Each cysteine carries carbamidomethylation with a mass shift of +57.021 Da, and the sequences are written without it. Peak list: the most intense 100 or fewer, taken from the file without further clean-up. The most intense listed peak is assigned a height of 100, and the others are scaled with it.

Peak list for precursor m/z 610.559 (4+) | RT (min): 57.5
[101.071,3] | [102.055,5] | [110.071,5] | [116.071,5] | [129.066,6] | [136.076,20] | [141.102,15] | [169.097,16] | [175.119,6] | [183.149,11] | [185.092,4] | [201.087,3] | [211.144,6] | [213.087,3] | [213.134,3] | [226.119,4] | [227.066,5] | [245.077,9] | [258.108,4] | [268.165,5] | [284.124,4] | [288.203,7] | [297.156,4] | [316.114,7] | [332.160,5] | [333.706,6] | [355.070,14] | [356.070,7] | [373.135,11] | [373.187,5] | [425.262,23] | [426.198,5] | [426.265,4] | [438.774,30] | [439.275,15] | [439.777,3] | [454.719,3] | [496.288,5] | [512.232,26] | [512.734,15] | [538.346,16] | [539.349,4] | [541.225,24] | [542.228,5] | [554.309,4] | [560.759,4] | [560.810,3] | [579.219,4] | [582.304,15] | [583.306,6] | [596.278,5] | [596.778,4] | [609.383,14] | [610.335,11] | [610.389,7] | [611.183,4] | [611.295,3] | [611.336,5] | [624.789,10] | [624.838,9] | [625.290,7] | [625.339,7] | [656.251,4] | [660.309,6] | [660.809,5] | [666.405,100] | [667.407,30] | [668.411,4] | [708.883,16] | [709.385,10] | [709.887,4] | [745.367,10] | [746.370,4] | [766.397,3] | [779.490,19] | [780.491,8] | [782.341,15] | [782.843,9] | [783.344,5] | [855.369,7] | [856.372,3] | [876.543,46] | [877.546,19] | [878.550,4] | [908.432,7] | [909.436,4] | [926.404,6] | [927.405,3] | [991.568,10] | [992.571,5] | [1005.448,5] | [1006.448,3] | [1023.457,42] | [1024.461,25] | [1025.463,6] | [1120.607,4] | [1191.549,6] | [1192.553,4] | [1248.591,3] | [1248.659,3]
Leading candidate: PAYLHYYDPAGAEDPLGAIHLR [very high]
Mods: none; Molecular formula: C113H163N29O32; Monoisotopic mass: 2438.2019 Da; Intensity explained: 90%; From protein: Pleckstrin (PLEK, P08567); Residues: 272-293; Species: Homo sapiens; Observed mass: 2438.207 Da
Interpreted peaks: 175.119 y1, 288.203 y2, 425.262 y3, 213.134 y3 2+, 538.346 y4, 666.405 y6, 333.706 y6 2+, 779.490 y7, 876.543 y8, 438.774 y8 2+, 991.568 y9, 496.288 y9 2+, 1120.607 y10, 560.810 y10 2+, 1248.659 y12, 624.838 y12 2+, 708.883 y14 2+, 766.397 y15 2+, 169.097 b2, 332.160 b3, 582.304 b5, 745.367 b6, 373.187 b6 2+, 908.432 b7, 454.719 b7 2+, 1023.457 b8, 512.232 b8 2+, 560.759 b9 2+, 1191.549 b10, 596.278 b10 2+, 624.789 b11 2+, 660.309 b12 2+, 782.341 b14 2+, 1005.448 b8-H2O, 141.102 a2, 554.309 a5, 101.071 int(AG-CO), 129.066 int(AG), 183.149 int(PL-CO), 185.092 int(DP-CO), 201.087 int(AE), 211.144 int(PL), 213.087 int(DP), 226.119 int(PAG), 227.066 int(ED-H2O), 245.077 int(ED), 258.108 int(GAE), 268.165 int(PLG), 284.124 int(DPA), 297.156 int(PAGA), 316.114 int(AED), 373.135 int(GAED), 426.198 int(PAGAE), 541.225 int(PAGAED), 579.219 int(HYYD), 102.055 immonium E, 110.071 immonium H, 136.076 immonium Y, 426.265 y3 M+1, 439.275 y8 2+ M+1, 439.777 y8 2+ M+2, 512.734 b8 2+ M+1, 539.349 y4 M+1, 542.228 int(PAGAED) M+1, 583.306 b5 M+1, 596.778 b10 2+ M+1, 625.290 b11 2+ M+1, 625.339 y12 2+ M+1, 660.809 b12 2+ M+1, 667.407 y6 M+1, 668.411 y6 M+2, 709.385 y14 2+ M+1, 709.887 y14 2+ M+2, 746.370 b6 M+1, 780.491 y7 M+1, 782.843 b14 2+ M+1, 783.344 b14 2+ M+2, 877.546 y8 M+1, 878.550 y8 M+2, 909.436 b7 M+1, 992.571 y9 M+1, 1006.448 b8-H2O M+1, 1024.461 b8 M+1, 1025.463 b8 M+2, 1192.553 b10 M+1

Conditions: Species: Homo sapiens. Fragmented by HCD.